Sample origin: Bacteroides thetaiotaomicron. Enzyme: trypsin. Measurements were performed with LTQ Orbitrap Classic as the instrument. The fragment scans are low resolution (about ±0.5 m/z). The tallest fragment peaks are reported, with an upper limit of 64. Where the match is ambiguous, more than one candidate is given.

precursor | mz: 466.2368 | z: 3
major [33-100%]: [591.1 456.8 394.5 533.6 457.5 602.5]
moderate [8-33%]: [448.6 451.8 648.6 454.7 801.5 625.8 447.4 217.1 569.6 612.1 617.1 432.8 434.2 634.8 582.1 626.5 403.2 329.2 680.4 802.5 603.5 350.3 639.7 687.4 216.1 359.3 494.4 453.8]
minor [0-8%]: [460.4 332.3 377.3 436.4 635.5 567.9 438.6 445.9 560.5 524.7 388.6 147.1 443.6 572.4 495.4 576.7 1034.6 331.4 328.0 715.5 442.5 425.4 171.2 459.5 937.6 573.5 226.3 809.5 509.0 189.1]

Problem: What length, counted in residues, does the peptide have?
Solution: The peptide has 12 residues.

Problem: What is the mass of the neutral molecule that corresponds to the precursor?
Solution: The expression (m/z − 1.00728) × 3 evaluates to 1395.689 Da.

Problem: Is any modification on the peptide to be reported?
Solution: No, none.

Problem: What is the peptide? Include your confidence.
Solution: TDDKKEGEYAIK 0.99

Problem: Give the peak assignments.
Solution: y1+ +K 147.1, y4+ +YAI 494.4, y6+ +GE 680.4, y7+ +E 809.5, y8+ +K 937.6, y10++ +DK 591.1, y10+++ 394.5, y11++ +D 648.6, y11+++ 432.8, b2+ +TD 217.1, b6++ 359.3, b10++ 569.6, b11++ +I 625.8, b11-H2O++ 617.1, a2+ 189.1, y9++ or b9++ 533.6

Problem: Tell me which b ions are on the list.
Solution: b2, b6, b10 and b11.

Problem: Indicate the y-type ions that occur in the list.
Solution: y1, y4, y6, y7, y8, y10 and y11.